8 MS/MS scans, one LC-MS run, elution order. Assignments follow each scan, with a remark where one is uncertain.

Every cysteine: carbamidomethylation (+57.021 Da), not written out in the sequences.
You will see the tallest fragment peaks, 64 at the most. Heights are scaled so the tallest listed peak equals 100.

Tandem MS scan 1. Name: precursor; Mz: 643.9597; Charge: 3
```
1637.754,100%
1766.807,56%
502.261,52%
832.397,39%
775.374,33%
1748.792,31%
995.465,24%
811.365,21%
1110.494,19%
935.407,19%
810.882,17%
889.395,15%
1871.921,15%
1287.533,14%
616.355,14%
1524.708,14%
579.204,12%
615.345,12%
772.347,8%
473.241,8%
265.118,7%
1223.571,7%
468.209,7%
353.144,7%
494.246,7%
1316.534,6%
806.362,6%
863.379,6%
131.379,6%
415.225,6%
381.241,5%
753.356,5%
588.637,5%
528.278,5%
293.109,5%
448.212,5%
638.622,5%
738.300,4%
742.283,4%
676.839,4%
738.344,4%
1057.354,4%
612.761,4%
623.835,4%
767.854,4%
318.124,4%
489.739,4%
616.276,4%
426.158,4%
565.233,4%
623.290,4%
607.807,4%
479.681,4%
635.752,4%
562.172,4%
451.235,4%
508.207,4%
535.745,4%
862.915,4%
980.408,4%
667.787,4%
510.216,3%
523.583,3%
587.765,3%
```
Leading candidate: YENGDKIDYGCLSGPNK
Confidence: high
Calculated monoisotopic mass: 1928.8574 Da | Precursor mass error: -0.1 ppm | Bond coverage: 11 of 16 | Order taken from the database: N3-D5, G14-K17
Ion assignments:
y_4 415.225
y_5 +S 502.261
y_6 +L 615.345
y_7 +C 775.374
y_8 +G 832.397
y_9 +Y 995.465
y_10 +D 1110.494
y_11 +I 1223.571
y_15 1637.754
y_16 +E 1766.807
b_2 +YE 293.109
b_5 +NGD 579.204
b_8 +KID 935.407
b_8 2+ 468.209
y_14-H2O 2+ 753.356
y_16-H2O 1748.792
b_5-NH3 562.172
a_2 265.118

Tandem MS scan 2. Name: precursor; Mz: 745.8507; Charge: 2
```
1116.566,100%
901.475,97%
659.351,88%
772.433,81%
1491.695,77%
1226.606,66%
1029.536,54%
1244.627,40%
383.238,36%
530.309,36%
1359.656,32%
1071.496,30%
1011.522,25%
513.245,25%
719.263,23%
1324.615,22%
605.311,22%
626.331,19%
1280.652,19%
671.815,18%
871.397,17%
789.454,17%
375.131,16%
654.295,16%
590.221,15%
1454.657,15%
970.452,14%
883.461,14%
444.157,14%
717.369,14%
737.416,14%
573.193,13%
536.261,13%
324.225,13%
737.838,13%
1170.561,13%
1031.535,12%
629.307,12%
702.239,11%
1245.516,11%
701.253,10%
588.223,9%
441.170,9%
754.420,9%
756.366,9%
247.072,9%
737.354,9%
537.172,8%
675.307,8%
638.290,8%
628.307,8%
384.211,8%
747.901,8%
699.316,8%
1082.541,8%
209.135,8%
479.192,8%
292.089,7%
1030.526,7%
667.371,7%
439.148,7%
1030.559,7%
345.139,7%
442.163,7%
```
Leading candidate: MDQSQEIEFHVK
Confidence: high
Calculated monoisotopic mass: 1489.6871 Da | Precursor mass error: -0.2 ppm | Bond coverage: 10 of 11 | Order taken from the database: V11-K12
Ion assignments:
y_3 +HVK 383.238
y_4 +F 530.309
y_5 +E 659.351
y_6 +I 772.433
y_7 +E 901.475
y_8 +Q 1029.536
y_9 +S 1116.566
y_10 +Q 1244.627
y_11 +D 1359.656
b_2 +MD 247.072
b_3 +Q 375.131
b_5 +SQ 590.221
b_6 +E 719.263
b_10 1245.516
y_6-H2O 754.420
y_7-H2O 883.461
y_8-H2O 1011.522
y_10-H2O 1226.606
y_11-NH3 2+ 671.815
b_4-H2O 444.157
b_5-NH3 573.193
b_6-H2O 701.253
b_6-NH3 702.239
int SQE 345.139
int EFHV 513.245

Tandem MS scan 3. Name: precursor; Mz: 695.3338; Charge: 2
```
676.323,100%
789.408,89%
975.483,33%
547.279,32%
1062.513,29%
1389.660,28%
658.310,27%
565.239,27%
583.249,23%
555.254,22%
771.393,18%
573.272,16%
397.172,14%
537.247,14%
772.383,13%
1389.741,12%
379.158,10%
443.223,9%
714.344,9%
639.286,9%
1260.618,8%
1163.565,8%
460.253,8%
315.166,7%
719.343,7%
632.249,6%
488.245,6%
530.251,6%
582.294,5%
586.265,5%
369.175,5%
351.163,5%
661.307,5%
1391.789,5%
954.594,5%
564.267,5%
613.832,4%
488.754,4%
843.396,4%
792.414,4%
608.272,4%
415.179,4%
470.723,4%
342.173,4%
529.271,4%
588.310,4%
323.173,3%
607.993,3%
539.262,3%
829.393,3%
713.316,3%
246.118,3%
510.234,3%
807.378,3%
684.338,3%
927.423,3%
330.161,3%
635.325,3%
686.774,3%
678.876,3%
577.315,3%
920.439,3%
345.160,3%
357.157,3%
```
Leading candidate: EPTSWLESQQGK
Confidence: high
Calculated monoisotopic mass: 1388.6572 Da | Precursor mass error: -3.0 ppm | Bond coverage: 8 of 11 | Order taken from the database: Q9-K12
Ion assignments:
y_4 460.253
y_5 +S 547.279
y_6 +E 676.323
y_7 +L 789.408
y_8 +W 975.483
y_8 2+ 488.245
y_9 +S 1062.513
y_10 +T 1163.565
y_10 2+ 582.294
y_11 +P 1260.618
b_4 415.179
b_6 +WL 714.344
b_7 +E 843.396
y_3-NH3 315.166
y_4-NH3 443.223
y_5-H2O 529.271
y_5-NH3 530.251
y_6-H2O 658.310
y_7-H2O 771.393
y_7-NH3 772.383
y_10-H2O 2+ 573.272
b_4-H2O 397.172
b_5-H2O 583.249
p 1389.660

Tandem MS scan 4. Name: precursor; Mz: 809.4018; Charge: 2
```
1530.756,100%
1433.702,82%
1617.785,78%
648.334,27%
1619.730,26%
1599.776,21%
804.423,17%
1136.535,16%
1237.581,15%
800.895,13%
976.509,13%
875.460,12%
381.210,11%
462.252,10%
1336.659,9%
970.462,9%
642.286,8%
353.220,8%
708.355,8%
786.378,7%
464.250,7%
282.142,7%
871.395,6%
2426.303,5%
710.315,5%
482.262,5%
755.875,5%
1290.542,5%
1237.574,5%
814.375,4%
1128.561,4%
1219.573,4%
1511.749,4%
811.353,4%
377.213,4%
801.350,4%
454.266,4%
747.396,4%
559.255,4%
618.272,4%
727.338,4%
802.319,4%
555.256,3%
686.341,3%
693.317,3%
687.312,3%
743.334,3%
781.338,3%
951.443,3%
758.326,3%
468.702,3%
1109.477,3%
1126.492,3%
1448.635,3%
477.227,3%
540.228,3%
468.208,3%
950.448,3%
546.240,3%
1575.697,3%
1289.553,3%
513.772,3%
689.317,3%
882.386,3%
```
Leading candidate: SPPVTCTAGVWSEVK
Confidence: high
Calculated monoisotopic mass: 1616.7868 Da | Precursor mass error: +1.4 ppm | Bond coverage: 11 of 14 | Order taken from the database: S12-K15
Ion assignments:
y_4 462.252
y_5 +W 648.334
y_6 +V 747.396
y_7 +G 804.423
y_8 +A 875.460
y_9 +T 976.509
y_10 +C 1136.535
y_11 +T 1237.581
y_12 +V 1336.659
y_13 +P 1433.702
y_14 +P 1530.756
b_3 +SPP 282.142
b_4 +V 381.210
b_5 +T 482.262
b_6 +C 642.286
b_7 +T 743.334
b_8 +A 814.375
b_9 +G 871.395
b_10 +V 970.462
y_11-H2O 1219.573
y_13-H2O 2+ 708.355
b_5-H2O 464.250
a_5 454.266
a_8 786.378
p-NH3 2+ 800.895
p 1617.785
int PPVTC 555.256
int PVTCT 559.255

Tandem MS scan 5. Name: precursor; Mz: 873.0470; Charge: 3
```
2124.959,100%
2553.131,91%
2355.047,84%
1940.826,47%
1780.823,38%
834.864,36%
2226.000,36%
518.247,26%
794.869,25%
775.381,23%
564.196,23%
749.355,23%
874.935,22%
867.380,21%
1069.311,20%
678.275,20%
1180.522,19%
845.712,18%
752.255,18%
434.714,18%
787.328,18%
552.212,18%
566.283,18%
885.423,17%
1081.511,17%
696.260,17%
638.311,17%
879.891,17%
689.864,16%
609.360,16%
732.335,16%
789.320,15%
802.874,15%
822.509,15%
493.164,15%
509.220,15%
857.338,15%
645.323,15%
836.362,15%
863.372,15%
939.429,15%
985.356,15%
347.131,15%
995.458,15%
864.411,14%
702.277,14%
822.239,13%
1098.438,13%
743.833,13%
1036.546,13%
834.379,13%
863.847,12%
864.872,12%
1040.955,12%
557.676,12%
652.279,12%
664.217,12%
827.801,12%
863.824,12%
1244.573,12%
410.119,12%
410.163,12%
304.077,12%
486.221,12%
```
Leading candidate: DM[+15.9949]ETALCLSHDFFCVHSEM[+15.9949]KK
Confidence: high
Calculated monoisotopic mass: 2616.1117 Da | Precursor mass error: +2.9 ppm | Bond coverage: 10 of 20 | Order taken from the database: D1-M2, S9-V15, S17-E18, M19-K21
Ion assignments:
y_5 638.311
y_6 +H 775.381
y_13 2+ 834.379
y_14 +L 1780.823
y_15 +C 1940.826
y_17 +AL 2124.959
y_18 +T 2226.000
y_19 +E 2355.047
b_4 493.164
b_5 +A 564.196
b_18 2+ 1098.438
y_8-NH3 2+ 509.220
p-NH3 3+ 867.380

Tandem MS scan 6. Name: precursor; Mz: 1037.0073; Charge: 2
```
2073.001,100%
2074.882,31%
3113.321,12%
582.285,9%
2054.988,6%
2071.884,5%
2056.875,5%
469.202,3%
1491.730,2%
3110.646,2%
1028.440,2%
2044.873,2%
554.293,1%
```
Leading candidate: ETTHIPYQLEDQVACLR
Confidence: low
Ion assignments:
y_12 1491.730
b_4 469.202
b_5 +I 582.285
a_5 554.293
p 2073.001

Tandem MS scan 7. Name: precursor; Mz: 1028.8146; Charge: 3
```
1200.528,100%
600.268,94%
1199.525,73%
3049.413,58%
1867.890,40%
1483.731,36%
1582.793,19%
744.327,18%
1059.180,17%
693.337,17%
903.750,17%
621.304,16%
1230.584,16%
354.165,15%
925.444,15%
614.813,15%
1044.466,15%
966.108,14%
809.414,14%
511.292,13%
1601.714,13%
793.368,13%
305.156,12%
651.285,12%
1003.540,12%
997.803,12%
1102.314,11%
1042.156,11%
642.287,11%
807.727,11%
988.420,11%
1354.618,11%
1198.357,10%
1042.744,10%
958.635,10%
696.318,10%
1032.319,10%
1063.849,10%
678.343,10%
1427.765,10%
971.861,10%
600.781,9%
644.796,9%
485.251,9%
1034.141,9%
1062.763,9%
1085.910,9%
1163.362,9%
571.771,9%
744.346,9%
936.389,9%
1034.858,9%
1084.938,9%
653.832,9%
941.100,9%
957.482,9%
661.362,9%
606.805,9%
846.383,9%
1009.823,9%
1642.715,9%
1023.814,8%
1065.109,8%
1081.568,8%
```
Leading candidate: LDLPAGQNFGGWQVVDSTPQETSDGYFR
Confidence: low
Ion assignments:
y_3 +YFR 485.251
y_6 +SDG 744.327
y_10 1199.525
y_10 2+ 600.268
y_14 1601.714
b_8 809.414
b_14 1483.731
b_15 +V 1582.793
y_2-NH3 305.156
y_11-NH3 2+ 642.287
b_7-NH3 678.343
b_18-H2O 1867.890
y_10 isotope 1200.528

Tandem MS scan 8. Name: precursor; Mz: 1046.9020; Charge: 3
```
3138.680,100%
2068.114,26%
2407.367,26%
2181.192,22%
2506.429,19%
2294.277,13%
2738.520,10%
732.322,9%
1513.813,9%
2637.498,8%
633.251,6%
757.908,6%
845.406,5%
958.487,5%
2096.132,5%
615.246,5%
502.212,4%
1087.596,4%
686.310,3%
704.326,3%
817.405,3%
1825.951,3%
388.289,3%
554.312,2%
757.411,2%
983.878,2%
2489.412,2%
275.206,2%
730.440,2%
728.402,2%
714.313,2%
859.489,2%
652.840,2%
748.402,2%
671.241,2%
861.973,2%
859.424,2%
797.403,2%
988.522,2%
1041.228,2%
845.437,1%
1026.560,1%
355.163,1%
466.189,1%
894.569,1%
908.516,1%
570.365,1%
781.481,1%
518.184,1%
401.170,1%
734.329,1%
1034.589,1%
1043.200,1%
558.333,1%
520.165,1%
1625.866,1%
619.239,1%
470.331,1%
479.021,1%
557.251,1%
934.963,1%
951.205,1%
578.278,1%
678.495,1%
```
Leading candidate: GDDITMVLILPLKDTPLSEVEENLDLKK
Confidence: high
Calculated monoisotopic mass: 3137.6781 Da | Precursor mass error: +1.9 ppm | Bond coverage: 16 of 27 | Order taken from the database: G1-D3, P11-T15, L17-E19, N23-D25
Ion assignments:
y_2 +KK 275.206
y_3 +L 388.289
y_6 +NLD 730.440
y_7 +E 859.489
y_8 +E 988.522
y_9 +V 1087.596
y_13 1513.813
y_13 2+ 757.411
y_18 2068.114
y_19 +L 2181.192
y_20 +I 2294.277
y_21 +L 2407.367
y_22 +V 2506.429
y_23 +M 2637.498
y_24 +T 2738.520
y_25 3+ +I 951.205
b_4 401.170
b_5 +T 502.212
b_6 +M 633.251
b_7 +V 732.322
b_8 +L 845.406
b_9 +I 958.487
b_15 1625.866
b_16 2+ +P 861.973
b_19 2+ +LSE 1026.560
y_13-H2O 2+ 748.402
y_22-NH3 2489.412
b_6-H2O 615.246
b_7-H2O 714.313
a_7 704.326
a_8 817.405
p-NH3 3+ 1041.228
p 3138.680

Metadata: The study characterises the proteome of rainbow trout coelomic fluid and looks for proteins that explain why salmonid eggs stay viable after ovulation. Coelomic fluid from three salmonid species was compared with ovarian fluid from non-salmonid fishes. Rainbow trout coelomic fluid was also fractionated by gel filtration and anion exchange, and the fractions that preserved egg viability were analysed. The protease here was trypsin. The mass spectrometer used for acquisition was timsTOF Pro.